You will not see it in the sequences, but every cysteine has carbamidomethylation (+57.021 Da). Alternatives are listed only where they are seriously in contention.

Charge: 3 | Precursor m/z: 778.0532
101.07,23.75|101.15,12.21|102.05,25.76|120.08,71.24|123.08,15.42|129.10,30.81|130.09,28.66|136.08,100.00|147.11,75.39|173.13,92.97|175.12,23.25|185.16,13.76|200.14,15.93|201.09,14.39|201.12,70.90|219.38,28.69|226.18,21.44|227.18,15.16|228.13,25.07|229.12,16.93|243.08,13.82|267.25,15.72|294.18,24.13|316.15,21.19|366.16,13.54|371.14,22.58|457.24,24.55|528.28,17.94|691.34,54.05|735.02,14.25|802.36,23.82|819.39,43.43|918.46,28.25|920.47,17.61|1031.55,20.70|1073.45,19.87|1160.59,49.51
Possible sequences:
  TVDLQDAEEAVELVQYAYFK selected as M+1 (prob. 90%)
Modifications: none
Chemical formula: C106H159N23O36
Backbone bonds with an ion: 11 of 19
From protein: DNA replication licensing factor MCM3 (MCM3, P25205)
Organism: Homo sapiens
Observed mass: 2331.138 Da (M+1 peak)
Residues whose order the peaks leave open: T1-V2, L4-V11
Ions assigned: 136.08 immonium Y | 173.13 a2 | 147.11 y1 | 120.08 immonium F | 201.12 b2 | 691.34 y5 | 1160.59 y9 | 819.39 y6 | 129.10 y1-H2O | 130.09 y1-NH3 | 918.46 y7 | 102.05 immonium E | 228.13 internal VQ | 457.24 y3 | 294.18 y2 | 802.36 y6-NH3 | 101.07 immonium Q | 316.15 b3 | 1031.55 y8 | 528.28 y4 | 229.12 internal DL | 200.14 internal VQ-CO | 201.09 internal AE

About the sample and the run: Taxonomy: Homo sapiens. Experimental condition: strain: primary erythroid progenitor (CFU-E) cells; material: whole cell lysate; clinical group: healthy donor; treatment: unstimulated, growth factor deprived; method: label-free LC-MS/MS, Q Exactive. The proteins were cleaved with trypsin. Fragmentation | HCD.